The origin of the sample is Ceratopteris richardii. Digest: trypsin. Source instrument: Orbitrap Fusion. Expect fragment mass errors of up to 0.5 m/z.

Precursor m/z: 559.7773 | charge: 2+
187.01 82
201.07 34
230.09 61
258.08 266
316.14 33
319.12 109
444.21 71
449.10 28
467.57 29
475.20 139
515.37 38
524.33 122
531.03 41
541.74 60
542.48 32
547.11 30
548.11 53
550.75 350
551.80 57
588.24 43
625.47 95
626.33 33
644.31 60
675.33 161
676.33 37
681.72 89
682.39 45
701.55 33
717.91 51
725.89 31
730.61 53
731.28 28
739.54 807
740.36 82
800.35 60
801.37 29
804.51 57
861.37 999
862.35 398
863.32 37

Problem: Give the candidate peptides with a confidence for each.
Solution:
1. AWGESIGVGDK (confidence 99%)

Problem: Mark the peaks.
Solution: 319.12 y3; 475.20 y5; 588.24 y6; 675.33 y7; 804.51 y8; 861.37 y9; 524.33 y10++; 258.08 b2; 444.21 b4; 644.31 b6; 800.35 b8; 230.09 a2; 550.75 parent-H2O++; 676.33 y7 iso1; 801.37 b8 iso1; 862.35 y9 iso1

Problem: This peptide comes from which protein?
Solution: Glutaredoxin-dependent peroxiredoxin (KP509_10G056600, A0A8T2U292), residues 155 to 165.